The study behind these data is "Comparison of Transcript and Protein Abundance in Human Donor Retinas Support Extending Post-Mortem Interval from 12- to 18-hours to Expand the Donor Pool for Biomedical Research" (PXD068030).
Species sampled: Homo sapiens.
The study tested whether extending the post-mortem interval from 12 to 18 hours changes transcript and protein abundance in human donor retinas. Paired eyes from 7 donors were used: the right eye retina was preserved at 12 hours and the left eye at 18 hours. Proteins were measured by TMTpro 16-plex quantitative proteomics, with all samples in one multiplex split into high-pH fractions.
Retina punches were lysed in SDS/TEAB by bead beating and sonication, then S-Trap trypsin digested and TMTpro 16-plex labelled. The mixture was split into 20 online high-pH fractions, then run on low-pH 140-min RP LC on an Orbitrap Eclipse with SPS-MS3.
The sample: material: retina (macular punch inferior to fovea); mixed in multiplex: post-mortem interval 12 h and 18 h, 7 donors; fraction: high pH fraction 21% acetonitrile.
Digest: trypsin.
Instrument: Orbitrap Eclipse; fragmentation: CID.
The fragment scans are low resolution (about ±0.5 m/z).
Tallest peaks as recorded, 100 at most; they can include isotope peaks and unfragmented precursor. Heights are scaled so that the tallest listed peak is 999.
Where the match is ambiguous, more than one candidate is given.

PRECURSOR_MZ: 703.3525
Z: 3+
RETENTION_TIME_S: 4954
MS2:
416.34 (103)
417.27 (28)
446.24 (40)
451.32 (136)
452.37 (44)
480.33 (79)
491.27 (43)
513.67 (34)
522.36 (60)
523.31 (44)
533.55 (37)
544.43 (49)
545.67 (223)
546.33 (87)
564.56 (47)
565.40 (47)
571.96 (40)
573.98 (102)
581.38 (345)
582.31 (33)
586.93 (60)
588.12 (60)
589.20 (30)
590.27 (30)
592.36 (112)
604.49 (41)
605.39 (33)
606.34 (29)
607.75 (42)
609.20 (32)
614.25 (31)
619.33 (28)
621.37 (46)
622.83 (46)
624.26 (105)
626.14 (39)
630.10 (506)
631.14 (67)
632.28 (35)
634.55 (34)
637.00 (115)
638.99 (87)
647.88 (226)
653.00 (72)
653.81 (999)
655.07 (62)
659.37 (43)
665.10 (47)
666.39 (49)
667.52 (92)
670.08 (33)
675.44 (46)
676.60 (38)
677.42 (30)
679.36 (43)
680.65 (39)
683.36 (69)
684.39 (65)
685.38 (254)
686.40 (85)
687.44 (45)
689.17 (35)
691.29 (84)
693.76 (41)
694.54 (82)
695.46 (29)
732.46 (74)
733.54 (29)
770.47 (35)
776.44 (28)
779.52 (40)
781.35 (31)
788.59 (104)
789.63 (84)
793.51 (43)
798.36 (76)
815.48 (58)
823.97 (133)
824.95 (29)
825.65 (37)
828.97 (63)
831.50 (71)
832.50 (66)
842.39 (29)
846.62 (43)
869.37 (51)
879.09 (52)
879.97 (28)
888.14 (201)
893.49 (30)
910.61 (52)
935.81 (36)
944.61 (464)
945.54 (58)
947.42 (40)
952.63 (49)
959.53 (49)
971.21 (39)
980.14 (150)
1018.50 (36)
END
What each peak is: b8++ = 581.38, b3+ = 619.33, b9-H2O++ = 630.10, b9++ = 638.99, b10++ = 667.52, b4+ = 732.46, b4+ M+1 = 733.54, b12++ = 788.59, b13++ = 823.97, b5+ = 831.50, b14++ = 888.14, b15++ = 944.61, y9+ = 947.42, b6+ = 959.53, b16++ = 980.14, y10+ = 1018.50
Call: (+304.21)-ENALVQMADGNQAQLAM, 90%
Modifications: a TMTpro tag on the N-terminus | Calculated mass: 2107.0363 Da | Precursor error: -0.3 ppm | Bond coverage: 13 of 16 | Protein match: Polypyrimidine tract-binding protein 1 (PTBP1, P26599) | Location: 401-417 | Neutral mass: 2107.036 Da | Peptide ends: one end was not made by the enzyme | Order taken from the database: E1-A3, N11-Q12